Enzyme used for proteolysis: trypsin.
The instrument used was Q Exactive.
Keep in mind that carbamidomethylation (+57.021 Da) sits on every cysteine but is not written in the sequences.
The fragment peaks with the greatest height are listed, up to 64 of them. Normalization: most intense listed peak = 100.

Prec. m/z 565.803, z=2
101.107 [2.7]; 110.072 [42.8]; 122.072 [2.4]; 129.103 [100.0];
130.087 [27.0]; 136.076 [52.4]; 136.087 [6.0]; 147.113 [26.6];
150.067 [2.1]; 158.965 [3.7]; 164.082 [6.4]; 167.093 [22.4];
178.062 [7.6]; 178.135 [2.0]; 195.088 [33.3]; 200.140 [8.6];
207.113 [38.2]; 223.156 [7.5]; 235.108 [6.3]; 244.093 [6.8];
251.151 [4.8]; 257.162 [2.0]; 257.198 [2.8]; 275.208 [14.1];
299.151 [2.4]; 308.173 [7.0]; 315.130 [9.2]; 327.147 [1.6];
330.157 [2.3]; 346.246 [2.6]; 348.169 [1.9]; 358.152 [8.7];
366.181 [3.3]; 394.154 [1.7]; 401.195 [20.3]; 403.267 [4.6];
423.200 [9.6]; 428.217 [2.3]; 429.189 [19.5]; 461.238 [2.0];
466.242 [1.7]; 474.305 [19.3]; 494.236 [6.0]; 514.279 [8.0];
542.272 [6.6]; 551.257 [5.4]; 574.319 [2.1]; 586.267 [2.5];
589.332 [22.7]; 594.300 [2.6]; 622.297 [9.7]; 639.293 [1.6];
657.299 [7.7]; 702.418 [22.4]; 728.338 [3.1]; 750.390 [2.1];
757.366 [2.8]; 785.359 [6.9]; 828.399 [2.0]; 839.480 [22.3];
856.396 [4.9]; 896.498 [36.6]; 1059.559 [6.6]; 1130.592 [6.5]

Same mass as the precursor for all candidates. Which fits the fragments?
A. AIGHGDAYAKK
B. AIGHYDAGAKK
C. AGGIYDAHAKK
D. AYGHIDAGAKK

Candidate D, AYGHIDAGAKK. Counting the matched b and y ions gives 8 for A, 12 for B, 6 for C and 17 for D.

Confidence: 0.99
Ions assigned: 147.113 is y1 | 275.208 is y2 | 346.246 is y3 | 403.267 is y4 | 474.305 is y5 | 589.332 is y6 | 702.418 is y7 | 839.480 is y8 | 896.498 is y9 | 1059.559 is y10 | 235.108 is b2 | 429.189 is b4 | 542.272 is b5 | 657.299 is b6 | 728.338 is b7 | 785.359 is b8 | 856.396 is b9 | 129.103 is y1-H2O | 130.087 is y1-NH3 | 257.198 is y2-H2O | 639.293 is b6-H2O | 207.113 is a2 | 401.195 is a4 | 514.279 is a5 | 757.366 is a8 | 828.399 is a9 | 1130.592 is parent | 167.093 is internal GH-CO | 195.088 is internal GH | 200.140 is internal AK | 223.156 is internal HI-CO | 244.093 is internal DAG | 251.151 is internal HI | 257.162 is internal GAK | 308.173 is internal GHI | 315.130 is internal DAGA | 358.152 is internal YGH | 366.181 is internal HID | 423.200 is internal GHID | 101.107 is immonium K | 110.072 is immonium H | 136.076 is immonium Y